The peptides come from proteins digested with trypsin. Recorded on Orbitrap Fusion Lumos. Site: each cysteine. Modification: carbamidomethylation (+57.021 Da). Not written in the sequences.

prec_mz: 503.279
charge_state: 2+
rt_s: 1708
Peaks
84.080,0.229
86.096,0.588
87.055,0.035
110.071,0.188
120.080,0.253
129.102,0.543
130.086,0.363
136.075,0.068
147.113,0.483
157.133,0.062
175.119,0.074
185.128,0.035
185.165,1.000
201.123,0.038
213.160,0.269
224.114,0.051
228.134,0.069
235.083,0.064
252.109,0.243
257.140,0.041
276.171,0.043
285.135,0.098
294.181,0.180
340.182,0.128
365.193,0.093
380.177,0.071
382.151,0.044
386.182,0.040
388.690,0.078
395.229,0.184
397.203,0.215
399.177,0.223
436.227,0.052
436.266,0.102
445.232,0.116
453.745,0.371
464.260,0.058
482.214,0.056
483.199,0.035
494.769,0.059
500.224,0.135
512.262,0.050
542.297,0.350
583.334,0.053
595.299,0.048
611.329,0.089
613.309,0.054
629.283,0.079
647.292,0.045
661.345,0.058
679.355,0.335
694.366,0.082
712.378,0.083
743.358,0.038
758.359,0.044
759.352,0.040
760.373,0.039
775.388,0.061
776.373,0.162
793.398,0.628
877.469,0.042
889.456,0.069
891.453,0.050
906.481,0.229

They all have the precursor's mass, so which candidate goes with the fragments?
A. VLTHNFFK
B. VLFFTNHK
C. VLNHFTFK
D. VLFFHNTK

VLNHFTFK, labeled C. Matches among the b and y ions: 8 for A, 6 for B, 14 for C and 6 for D.

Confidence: 0.99
Fragment ions:
- a(2), 185.165
- y(6), 793.398
- imm. L/I, 86.096
- y(1)-H2O, 129.102
- y(1), 147.113
- y(7)(2+), 453.745
- y(1)-NH3, 130.086
- y(4), 542.297
- y(5), 679.355
- b(2), 213.160
- imm. F, 120.080
- int NH, 252.109
- y(7), 906.481
- imm. K-NH3, 84.080
- int NHF, 399.177
- y(6)(2+), 397.203
- imm. H, 110.071
- y(3), 395.229
- y(2), 294.181
- y(6)-NH3, 776.373
- int NHFT, 500.224
- y(5)(2+), 340.182
- y(7)-NH3(2+), 445.232
- a(4), 436.266
- int HF, 285.135
- int LNH, 365.193
- b(5), 611.329
- b(6), 712.378
- b(6)-H2O, 694.366
- y(6)-NH3(2+), 388.690
- y(7)-NH3, 889.456
- int LN, 228.134
- y(6)-H2O, 775.388
- parent-NH3(2+), 494.769
- y(5)-H2O, 661.345
- b(4), 464.260
- a(5), 583.334
- int NH-CO, 224.114
- int LNHF, 512.262
- y(2)-H2O, 276.171
- int HF-CO, 257.140
- int HFT, 386.182
- imm. N, 87.055